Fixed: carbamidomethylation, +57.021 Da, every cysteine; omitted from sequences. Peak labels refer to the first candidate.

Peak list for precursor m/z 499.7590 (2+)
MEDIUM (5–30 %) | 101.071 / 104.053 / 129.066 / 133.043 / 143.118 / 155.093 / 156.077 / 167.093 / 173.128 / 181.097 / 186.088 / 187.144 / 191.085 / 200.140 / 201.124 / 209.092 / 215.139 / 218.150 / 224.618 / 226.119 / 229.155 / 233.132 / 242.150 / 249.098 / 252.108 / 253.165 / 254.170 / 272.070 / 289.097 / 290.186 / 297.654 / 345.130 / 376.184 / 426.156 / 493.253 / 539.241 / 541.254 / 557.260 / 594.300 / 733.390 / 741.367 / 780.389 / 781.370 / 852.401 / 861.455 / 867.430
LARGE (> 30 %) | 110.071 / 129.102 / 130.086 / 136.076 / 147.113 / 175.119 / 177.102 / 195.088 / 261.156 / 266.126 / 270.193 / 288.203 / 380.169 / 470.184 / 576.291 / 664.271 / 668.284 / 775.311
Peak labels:
147.11: y1 +K
218.15: y2 +A
733.39: y6
861.46: y7 +Q
266.13: b2 +HQ
426.16: b3 +C
539.24: b4 +L
668.28: b5 +E
781.37: b6 +L
852.40: b7 +A
129.10: y1-18
130.09: y1-17
200.14: y2-18
201.12: y2-17
249.10: b2-17
101.07: Q immonium
110.07: H immonium
133.04: C(cam) immonium
Sequences that fit:
1. HQCLELAK [99%]
Formula: C42H71N13O13S
Explained intensity: 36%
Bond coverage: 7 of 7
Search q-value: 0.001
Source protein: Nuclear pore complex protein Nup107 (Nup107, Q8BH74)
Position in protein: 620-627
Species: Mus musculus
Stretches of unproven order: none

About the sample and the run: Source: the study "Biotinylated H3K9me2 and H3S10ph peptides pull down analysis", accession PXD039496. Source species: Mus musculus. Sample conditions: strain: EGFP-SSC cell line; material: spermatogonial stem cell lysate; time: 48 h differentiation co-culture; extract: biotin-streptavidin peptide pull-down, on-bead digest. Digest: trypsin. Spectrometer: Orbitrap Fusion Lumos. These are deconvoluted peaks, so an ion of higher charge, the precursor included, can appear at its 1+ m/z.